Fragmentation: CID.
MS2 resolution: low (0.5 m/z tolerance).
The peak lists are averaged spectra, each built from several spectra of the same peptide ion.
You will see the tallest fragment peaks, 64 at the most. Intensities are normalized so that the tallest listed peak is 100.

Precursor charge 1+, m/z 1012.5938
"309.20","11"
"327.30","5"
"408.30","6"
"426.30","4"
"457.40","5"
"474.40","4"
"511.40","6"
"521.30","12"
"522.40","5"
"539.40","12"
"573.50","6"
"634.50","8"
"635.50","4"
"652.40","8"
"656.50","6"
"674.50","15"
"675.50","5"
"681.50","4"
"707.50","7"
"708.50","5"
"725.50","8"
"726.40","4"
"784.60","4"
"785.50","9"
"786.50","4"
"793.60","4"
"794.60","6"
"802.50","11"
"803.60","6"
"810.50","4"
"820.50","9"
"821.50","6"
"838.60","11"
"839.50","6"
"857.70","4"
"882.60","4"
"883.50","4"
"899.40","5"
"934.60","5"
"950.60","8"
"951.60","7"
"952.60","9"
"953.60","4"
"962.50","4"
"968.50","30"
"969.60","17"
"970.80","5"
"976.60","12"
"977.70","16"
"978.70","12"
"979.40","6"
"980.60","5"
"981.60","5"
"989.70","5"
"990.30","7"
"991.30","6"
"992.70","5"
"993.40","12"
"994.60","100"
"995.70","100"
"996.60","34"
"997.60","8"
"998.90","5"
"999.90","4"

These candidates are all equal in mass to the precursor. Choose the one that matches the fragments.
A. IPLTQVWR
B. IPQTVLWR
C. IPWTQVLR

Select B (IPQTVLWR). b and y ions that find a matching peak: 4 for A, 8 for B and 4 for C.

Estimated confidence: 99%
Annotated peaks:
b5-H2O: 521.30
b5-H2O iso1: 522.40
b5: 539.40
b6-H2O: 634.50
b6-H2O iso1: 635.50
b6: 652.40
y5: 674.50
y5 iso1: 675.50
y6-NH3: 785.50
y6-NH3 iso1: 786.50
y6: 802.50
y6 iso1: 803.60
b7-H2O: 820.50
b7-H2O iso1: 821.50
b7: 838.60
b7 iso1: 839.50
prec-H2O: 994.60